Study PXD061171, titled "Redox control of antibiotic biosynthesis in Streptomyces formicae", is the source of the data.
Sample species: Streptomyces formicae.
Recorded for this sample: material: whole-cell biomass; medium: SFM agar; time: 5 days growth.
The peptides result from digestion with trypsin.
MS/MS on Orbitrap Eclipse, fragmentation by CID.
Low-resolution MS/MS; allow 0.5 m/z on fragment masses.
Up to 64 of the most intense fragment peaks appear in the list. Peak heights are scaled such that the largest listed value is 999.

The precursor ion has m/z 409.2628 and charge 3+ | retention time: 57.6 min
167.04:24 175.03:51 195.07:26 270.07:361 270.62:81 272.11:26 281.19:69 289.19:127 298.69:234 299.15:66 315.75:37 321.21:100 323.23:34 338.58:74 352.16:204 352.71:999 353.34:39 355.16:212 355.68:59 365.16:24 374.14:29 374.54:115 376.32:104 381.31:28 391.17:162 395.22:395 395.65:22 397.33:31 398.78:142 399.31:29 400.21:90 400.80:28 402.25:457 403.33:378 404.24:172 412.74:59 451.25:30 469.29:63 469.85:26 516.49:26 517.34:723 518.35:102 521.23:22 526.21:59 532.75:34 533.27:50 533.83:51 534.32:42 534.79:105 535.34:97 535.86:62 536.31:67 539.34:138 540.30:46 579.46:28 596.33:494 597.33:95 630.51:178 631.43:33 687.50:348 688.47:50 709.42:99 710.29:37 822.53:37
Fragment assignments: {"175.03": "y1", "289.19": "y2", "402.25": "y3", "539.34": "y4", "270.07": "y4++", "596.33": "y5", "298.69": "y5++", "709.42": "y6", "355.16": "y6++", "822.53": "y7", "517.34": "b2", "630.51": "b3", "687.50": "b4", "412.74": "b5++", "469.29": "b6++", "272.11": "y2-NH3", "376.32": "a1", "518.35": "b2 iso1", "540.30": "y4 iso1", "597.33": "y5 iso1", "631.43": "b3 iso1", "688.47": "b4 iso1", "710.29": "y6 iso1"}
Peptide call: (tmtpro)-VILGHLNR (confident)
Modifications: a TMTpro tag on the N-terminus
Elemental formula: C49[13C]7H97N15[15N]2O13
Calculated monoisotopic mass: 1224.7627 Da
Precursor mass error: +3.1 ppm
Share of listed intensity explained: 49%
Bond coverage: 7 of 7
Order not shown by the fragments: none